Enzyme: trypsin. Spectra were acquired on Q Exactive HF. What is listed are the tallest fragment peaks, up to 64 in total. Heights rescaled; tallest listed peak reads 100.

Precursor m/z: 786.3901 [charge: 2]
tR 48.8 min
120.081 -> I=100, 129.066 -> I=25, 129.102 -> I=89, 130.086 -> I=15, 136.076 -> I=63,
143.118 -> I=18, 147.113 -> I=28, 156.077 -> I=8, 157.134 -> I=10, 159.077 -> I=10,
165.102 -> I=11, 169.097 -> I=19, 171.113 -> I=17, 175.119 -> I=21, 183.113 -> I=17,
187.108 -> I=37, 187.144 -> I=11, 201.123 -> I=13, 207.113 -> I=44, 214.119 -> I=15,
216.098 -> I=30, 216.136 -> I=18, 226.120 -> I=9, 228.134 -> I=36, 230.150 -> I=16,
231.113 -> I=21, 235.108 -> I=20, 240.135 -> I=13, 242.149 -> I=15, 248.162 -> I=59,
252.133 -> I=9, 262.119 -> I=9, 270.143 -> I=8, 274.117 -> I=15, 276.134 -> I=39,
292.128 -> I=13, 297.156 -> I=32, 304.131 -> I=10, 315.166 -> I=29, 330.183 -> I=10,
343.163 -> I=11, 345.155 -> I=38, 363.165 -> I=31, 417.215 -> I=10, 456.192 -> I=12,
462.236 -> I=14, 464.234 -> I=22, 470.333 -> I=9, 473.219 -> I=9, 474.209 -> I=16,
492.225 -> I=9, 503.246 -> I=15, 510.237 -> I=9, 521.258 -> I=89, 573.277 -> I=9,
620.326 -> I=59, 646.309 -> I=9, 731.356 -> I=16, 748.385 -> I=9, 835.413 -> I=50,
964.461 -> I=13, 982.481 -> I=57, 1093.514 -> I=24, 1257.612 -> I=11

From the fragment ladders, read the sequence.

The precursor sits at m/z 786.3901 with charge 2+, so the neutral mass is 1570.766 Da.

y series, read from the C-terminus, starting from water plus a proton (19.018):
y1 147.113: +128.095 = K
y2 248.162: +101.049 = T
y4 464.234: +216.072 = a gap that fits D + T, or E + S (order open)
y5 521.258: +57.024 = G
y6 620.326: +99.068 = V
y7 748.385: +128.059 = Q
y8 835.413: +87.028 = S
y9 982.481: +147.068 = F
y11 1257.612: +275.131 = a gap that fits F + Q, or K + M(+15.99) (order open)
Last y -> MH+ (whole peptide): 314.16 = a gap that fits K + W (order open)

b series from the N-terminal end, starting value H+ (1.007):
b? 129.066: +128.059 = a gap that fits Q, or A + G (order open)
b? 228.134: +99.068 = V
b? 315.166: +87.032 = S
b? 462.236: +147.070 = F

The complement of y 982.481 lies 128.06 from b 462.236: Q

Together the steps give [128.059]VSFQFSQVG[216.072]TK, with each open stretch written as its mass.

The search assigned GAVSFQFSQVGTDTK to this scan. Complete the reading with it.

GA weighs 128.059, for the gap of 128.059.
TD weighs 216.075, for the gap of 216.072.
Whole peptide: calculated 1570.763 Da, measured 1570.766.

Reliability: 0.99
Explained peaks: 147.113 = y1, 248.162 = y2, 464.234 = y4, 521.258 = y5, 620.326 = y6, 748.385 = y7, 835.413 = y8, 982.481 = y9, 1257.612 = y11, 129.066 = b2, 228.134 = b3, 315.166 = b4, 462.236 = b5, 129.102 = y1-H2O, 130.086 = y1-NH3, 230.150 = y2-H2O, 503.246 = y5-H2O, 731.356 = y7-NH3, 1093.514 = y10-NH3, 297.156 = b4-H2O, 143.118 = int(AV-CO), 159.077 = int(GT), 169.097 = int(VS-H2O), 171.113 = int(AV), 187.108 = int(VS), 207.113 = int(SF-CO), 216.098 = int(SQ), 235.108 = int(SF), 276.134 = int(FQ), 345.155 = int(SFQ-H2O), 363.165 = int(SFQ), 510.237 = int(SFQF), 120.081 = imm(F)